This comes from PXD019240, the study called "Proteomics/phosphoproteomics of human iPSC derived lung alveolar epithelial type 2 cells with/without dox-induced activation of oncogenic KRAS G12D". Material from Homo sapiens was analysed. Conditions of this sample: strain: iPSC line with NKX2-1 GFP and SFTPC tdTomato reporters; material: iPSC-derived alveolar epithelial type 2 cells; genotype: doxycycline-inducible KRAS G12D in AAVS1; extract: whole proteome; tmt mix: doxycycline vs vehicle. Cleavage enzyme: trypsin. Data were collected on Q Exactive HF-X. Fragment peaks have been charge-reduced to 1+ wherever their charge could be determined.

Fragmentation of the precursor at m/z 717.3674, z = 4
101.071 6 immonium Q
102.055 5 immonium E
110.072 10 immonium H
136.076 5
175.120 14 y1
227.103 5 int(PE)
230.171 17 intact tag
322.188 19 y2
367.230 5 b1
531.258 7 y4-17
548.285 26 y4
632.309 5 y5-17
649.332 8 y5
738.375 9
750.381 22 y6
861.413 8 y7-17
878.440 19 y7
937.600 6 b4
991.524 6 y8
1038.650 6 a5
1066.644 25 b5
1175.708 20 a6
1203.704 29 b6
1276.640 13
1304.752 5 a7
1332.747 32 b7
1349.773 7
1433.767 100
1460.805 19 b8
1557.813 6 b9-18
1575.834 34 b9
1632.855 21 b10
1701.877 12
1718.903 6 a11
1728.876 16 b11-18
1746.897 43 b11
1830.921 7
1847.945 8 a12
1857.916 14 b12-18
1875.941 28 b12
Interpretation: [TMT6plex]-HK[TMT6plex]VNEHEQDGNELQTTPEFR
Probability: 0.99
Modified residues: a TMT 6/10/11-plex tag on the N-terminus and a TMT 6/10/11-plex tag on K2
Formula: C117[13C]8H194N34[15N]2O41
Bonds covered: 16 of 19
From protein: Protein CUSTOS (CUSTOS, Q96C57)
Protein positions: 64-83